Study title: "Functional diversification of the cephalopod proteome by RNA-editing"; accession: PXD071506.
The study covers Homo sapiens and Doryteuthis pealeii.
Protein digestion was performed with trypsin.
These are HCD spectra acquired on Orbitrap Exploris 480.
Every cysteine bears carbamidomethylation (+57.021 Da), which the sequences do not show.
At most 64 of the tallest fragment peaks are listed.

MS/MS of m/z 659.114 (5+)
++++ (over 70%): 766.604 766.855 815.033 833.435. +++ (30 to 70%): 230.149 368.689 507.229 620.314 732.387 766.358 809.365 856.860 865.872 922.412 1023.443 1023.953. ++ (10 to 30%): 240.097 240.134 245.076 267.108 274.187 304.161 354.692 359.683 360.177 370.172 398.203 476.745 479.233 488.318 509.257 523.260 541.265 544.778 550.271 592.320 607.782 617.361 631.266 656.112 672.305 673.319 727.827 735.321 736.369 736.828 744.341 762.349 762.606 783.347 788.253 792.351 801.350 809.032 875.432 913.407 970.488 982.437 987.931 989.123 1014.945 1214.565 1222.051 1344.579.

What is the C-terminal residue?
R, that is, arginine.

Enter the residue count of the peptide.
30 residues long.

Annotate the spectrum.
b2: 230.149
internal ED: 245.076
internal EH: 267.108
y2: 274.187
b8-H2O²⁺: 359.683
b8-NH3²⁺: 360.177
b8²⁺: 368.689
internal PGSGA: 370.172
internal PN[Deamidated]GK: 398.203
y8-H2O²⁺: 476.745
y4: 488.318
internal PGSGAH: 507.229
y9-H2O²⁺: 541.265
y9²⁺: 550.271
y10²⁺: 607.782
y5: 617.361
y11²⁺: 672.305
y12-H2O²⁺: 727.827
y6: 732.387
b8: 736.369
y12²⁺: 736.828
y19³⁺: 744.341
y13²⁺: 801.350
y21³⁺: 815.033
y7: 833.435
y14-H2O²⁺: 856.860
y14²⁺: 865.872
y15-H2O²⁺: 913.407
y15²⁺: 922.412
y8: 970.488
y16²⁺: 987.931
y27³⁺: 989.123
y17-NH3²⁺: 1014.945
y17²⁺: 1023.443
y17²⁺ iso1: 1023.953
y10: 1214.565
y21²⁺: 1222.051

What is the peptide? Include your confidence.
1) KTPGSGAHLPN[Deamidated]GKAMLEEEEDEHTDETLVR - 95%

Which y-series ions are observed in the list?
y2, y4, y5, y6, y7, y8, y9, y10, y11, y12, y13, y14, y15, y16, y17, y19, y21 and y27.